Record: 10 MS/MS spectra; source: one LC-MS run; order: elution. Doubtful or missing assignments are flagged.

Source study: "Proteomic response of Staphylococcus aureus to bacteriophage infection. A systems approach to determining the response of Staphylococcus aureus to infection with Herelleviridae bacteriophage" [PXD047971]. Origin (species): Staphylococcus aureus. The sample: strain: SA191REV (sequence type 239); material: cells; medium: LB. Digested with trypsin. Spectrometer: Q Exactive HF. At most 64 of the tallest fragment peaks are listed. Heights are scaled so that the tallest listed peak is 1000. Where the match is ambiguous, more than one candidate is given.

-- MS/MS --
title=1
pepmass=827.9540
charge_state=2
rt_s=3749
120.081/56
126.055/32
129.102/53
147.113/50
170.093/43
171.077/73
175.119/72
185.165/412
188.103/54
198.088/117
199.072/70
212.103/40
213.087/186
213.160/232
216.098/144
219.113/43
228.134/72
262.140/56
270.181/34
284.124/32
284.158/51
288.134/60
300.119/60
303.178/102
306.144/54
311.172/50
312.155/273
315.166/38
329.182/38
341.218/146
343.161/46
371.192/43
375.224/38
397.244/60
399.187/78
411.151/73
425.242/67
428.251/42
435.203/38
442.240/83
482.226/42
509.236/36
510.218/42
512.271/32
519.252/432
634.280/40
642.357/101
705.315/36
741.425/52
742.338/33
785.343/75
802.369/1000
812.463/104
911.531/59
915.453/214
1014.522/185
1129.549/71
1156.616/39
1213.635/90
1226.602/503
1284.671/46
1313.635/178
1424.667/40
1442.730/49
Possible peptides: {"IVGTAGGGMVAVTVTGHK": "99%"}
Assignments: y1-H2O 129.102 | y1 147.113 | a2 185.165 | b2 213.160 | b3 270.181 | y4 442.240 | y6 642.357 | y7 741.425 | y8 812.463 | y9 911.531 | y12 1156.616 | y13 1213.635 | y14 1284.671 | y16 1442.730

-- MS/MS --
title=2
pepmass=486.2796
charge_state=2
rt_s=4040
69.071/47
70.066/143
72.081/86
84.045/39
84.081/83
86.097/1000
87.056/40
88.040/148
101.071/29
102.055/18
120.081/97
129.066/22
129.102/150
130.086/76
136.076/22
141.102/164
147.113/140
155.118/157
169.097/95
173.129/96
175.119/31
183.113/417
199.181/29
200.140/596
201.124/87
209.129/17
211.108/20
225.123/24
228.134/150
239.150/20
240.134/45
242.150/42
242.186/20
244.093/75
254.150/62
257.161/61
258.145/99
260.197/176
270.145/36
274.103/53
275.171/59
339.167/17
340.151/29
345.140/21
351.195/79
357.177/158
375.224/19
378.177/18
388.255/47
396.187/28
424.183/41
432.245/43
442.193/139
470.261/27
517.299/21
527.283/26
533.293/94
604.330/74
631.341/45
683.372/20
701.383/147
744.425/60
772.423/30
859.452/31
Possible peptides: {"QVIEQIGGK": "55%"}
Assignments: imm V 72.081 | imm E-H2O 84.045 | imm K-NH3 84.081 | imm L/I 86.097 | a1 101.071 | imm E 102.055 | y1-H2O 129.102 | y1-NH3 130.086 | y1 147.113 | a2 200.140 | b2-NH3 211.108 | b2 228.134 | b4 470.261 | y6 631.341 | y7 744.425

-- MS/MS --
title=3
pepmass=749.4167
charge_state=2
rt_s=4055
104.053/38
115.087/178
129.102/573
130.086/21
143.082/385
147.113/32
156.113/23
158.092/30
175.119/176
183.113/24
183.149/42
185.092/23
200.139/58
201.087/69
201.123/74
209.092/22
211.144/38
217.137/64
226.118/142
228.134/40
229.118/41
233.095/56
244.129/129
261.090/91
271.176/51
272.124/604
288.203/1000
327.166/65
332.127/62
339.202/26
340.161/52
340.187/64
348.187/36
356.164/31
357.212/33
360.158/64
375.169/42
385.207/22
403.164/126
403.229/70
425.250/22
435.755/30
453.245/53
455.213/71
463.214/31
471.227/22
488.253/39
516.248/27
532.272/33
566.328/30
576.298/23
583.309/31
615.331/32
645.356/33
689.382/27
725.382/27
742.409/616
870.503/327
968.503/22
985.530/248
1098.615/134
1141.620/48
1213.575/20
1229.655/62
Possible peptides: {"DIKPQNILIDSNK": "90%"}
Assignments: y1-H2O 129.102 | y1-NH3 130.086 | y1 147.113 | a2 201.123 | b2 229.118 | y2-NH3 244.129 | b3-H2O 339.202 | b3-NH3 340.187 | y3 348.187 | b3 357.212 | y4 463.214 | y5 576.298 | y6 689.382 | y10 1141.620

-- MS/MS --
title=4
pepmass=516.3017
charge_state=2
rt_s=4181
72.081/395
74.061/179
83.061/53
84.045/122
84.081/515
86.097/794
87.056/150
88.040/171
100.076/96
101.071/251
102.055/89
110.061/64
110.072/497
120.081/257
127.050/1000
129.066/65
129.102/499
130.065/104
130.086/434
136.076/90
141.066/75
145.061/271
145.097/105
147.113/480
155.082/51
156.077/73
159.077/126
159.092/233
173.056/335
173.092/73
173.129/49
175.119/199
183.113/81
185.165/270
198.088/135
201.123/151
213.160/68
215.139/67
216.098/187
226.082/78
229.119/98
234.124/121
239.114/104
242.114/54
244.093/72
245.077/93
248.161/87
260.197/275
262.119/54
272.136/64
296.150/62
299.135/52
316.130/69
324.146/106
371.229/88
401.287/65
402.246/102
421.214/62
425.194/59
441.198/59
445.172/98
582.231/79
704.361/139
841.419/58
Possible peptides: no peptide assigned

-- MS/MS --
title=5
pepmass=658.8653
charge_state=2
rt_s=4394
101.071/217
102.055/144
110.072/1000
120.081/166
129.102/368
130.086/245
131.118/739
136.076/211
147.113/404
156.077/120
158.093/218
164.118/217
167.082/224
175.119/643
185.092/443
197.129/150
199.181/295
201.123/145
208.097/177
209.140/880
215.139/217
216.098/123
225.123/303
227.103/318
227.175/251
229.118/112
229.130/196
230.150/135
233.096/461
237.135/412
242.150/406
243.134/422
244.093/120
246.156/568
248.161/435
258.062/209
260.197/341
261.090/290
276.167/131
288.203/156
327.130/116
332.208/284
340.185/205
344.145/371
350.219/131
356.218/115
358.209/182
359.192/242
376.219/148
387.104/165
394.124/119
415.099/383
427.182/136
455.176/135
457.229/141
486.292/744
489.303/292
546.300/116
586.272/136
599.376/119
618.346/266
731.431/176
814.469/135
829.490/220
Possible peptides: {"LQDDLIELQTK as its M+1 isotope": "90%"}
Assignments: imm Q 101.071 | imm E 102.055 | y1-H2O 129.102 | y1-NH3 130.086 | y1 147.113 | b2-NH3 225.123 | y2-H2O 230.150 | b2 242.150 | y2 248.161 | y3-H2O 358.209 | y3-NH3 359.192 | y3 376.219 | b4-NH3 455.176 | y4 489.303 | y5 618.346 | y6 731.431

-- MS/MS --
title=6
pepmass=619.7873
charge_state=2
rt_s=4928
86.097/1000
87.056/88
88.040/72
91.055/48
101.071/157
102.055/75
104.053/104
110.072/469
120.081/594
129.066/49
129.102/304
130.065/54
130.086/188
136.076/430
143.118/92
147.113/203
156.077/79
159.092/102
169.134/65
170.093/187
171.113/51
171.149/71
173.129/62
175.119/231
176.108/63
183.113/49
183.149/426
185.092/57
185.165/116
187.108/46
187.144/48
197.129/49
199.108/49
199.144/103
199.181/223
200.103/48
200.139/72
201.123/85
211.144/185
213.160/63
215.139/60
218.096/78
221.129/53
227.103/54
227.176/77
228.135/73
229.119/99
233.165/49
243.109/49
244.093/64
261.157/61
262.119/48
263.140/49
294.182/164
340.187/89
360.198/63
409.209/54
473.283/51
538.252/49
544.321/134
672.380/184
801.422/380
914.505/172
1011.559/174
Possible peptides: {"NMQDLVEDFK": "50%"}
Assignments: imm L/I 86.097 | a1 87.056 | imm D 88.040 | imm Q 101.071 | imm E 102.055 | imm M 104.053 | imm F 120.081 | y1-H2O 129.102 | y1-NH3 130.086 | y1 147.113 | a2 218.096 | y2 294.182 | y3 409.209 | y4 538.252

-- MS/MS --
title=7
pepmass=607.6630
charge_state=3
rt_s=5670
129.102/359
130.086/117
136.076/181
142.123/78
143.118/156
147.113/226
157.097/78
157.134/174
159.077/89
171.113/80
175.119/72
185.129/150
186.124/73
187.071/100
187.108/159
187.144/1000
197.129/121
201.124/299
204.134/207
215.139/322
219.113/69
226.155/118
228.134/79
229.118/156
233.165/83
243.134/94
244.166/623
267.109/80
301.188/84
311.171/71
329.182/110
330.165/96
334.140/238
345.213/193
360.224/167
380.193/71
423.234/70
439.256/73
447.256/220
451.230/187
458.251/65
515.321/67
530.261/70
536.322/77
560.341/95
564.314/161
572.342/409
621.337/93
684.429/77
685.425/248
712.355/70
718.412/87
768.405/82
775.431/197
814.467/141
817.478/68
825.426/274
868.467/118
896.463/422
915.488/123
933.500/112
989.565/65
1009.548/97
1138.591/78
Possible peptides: {"TIDAFLAGVGTGGTLSGVGK": "99%"}
Assignments: y1-H2O 129.102 | y1-NH3 130.086 | y1 147.113 | y2-H2O 186.124 | y2-NH3 187.108 | a2 187.144 | b2-H2O 197.129 | y2 204.134 | b2 215.139 | internal AGV 228.134 | internal GGTL 329.182 | b3 330.165 | internal DAF 334.140 | y4 360.224 | y5 447.256 | y11-H2O++ 458.251 | b5-H2O 530.261 | y6 560.341 | y8 718.412 | y9 775.431 | y11-H2O 915.488 | y11 933.500

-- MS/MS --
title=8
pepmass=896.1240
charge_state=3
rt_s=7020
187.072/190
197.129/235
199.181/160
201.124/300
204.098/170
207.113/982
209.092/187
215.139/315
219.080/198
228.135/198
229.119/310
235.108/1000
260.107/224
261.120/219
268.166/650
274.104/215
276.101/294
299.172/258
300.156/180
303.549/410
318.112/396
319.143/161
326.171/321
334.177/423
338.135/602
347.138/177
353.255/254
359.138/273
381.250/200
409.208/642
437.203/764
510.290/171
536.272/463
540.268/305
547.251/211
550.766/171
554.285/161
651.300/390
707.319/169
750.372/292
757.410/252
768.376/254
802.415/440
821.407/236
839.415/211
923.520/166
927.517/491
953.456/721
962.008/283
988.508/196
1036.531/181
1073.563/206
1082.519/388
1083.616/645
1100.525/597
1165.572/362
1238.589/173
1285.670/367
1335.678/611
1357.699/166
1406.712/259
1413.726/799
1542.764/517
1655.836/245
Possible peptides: {"SFVMADLPGLIEGASDGVGLGHQFLR": "90%"}
Assignments: a2 207.113 | internal GLG 228.135 | b2 235.108 | internal LPG 268.166 | internal ASD 274.104 | internal ADL 300.156 | internal MAD 318.112 | internal DLP 326.171 | b3 334.177 | internal LPGL 381.250 | internal PGLIE 510.290 | y6 757.410 | y8 927.517 | y19++ 962.008 | y10 1083.616 | y12 1285.670 | y14 1413.726 | y15 1542.764

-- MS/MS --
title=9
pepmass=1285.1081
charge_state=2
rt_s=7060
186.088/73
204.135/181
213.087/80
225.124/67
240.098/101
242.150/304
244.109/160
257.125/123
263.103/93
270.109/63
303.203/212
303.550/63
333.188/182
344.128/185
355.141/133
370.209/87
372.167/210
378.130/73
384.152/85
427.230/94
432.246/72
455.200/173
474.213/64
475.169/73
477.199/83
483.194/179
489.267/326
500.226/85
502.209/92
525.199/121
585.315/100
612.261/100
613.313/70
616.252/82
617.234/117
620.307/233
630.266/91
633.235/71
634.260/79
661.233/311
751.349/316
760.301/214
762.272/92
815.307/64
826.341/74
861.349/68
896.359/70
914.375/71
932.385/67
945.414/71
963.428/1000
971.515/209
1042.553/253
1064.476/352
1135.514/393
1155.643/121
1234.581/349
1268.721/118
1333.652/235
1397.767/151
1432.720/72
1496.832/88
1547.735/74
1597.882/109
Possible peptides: {"IQQGWFDFDVVVATPDMMGEVGK": "99%"}
Assignments: internal QG 186.088 | y2 204.135 | internal PD 213.087 | b2-NH3 225.124 | b2 242.150 | internal GW 244.109 | internal QQ 257.125 | internal FD 263.103 | y3 303.203 | internal PDM 344.128 | b3 370.209 | internal QGW 372.167 | internal DFD 378.130 | b4 427.230 | y4 432.246 | internal PDMM 475.169 | internal DFDV 477.199 | y5 489.267 | internal QQGW 500.226 | internal FDFD 525.199 | a5 585.315 | b5 613.313 | y6 620.307 | internal PDMMGE 661.233 | y7 751.349 | y9-H2O 945.414 | y9 963.428 | y10 1064.476 | y11 1135.514 | y12 1234.581 | y13 1333.652 | y14 1432.720 | y15 1547.735

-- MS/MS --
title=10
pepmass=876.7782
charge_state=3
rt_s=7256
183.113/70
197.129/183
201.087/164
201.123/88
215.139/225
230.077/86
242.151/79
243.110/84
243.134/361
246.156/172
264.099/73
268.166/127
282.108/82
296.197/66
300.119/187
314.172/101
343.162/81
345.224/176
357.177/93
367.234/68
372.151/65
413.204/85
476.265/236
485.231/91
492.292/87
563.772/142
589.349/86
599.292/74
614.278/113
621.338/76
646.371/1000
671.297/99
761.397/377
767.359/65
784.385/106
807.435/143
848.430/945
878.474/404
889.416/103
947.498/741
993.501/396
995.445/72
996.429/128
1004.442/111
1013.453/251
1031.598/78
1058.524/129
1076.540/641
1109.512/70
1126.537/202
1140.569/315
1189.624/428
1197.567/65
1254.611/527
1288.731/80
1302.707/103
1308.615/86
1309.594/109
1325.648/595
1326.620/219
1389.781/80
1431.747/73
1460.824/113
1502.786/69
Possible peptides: {"IENQEGIDNIAEILEVSDGLMVAR": "99%"}
Assignments: internal AE 201.087 | a2 215.139 | internal DN 230.077 | internal NQ 243.110 | b2 243.134 | y2 246.156 | internal IAE 314.172 | internal IDN 343.162 | y3 345.224 | b3 357.177 | internal ENQ 372.151 | y4 476.265 | b4 485.231 | y5 589.349 | b5 614.278 | y6 646.371 | b6 671.297 | y7 761.397 | b7-NH3 767.359 | b7 784.385 | y8 848.430 | y9 947.498 | b9-H2O 995.445 | b9-NH3 996.429 | b9 1013.453 | y10-H2O 1058.524 | y10 1076.540 | b10-NH3 1109.512 | b10 1126.537 | y11 1189.624 | b11 1197.567 | y12 1302.707 | b12-H2O 1308.615 | b12-NH3 1309.594 | b12 1326.620 | y13 1431.747 | y14 1502.786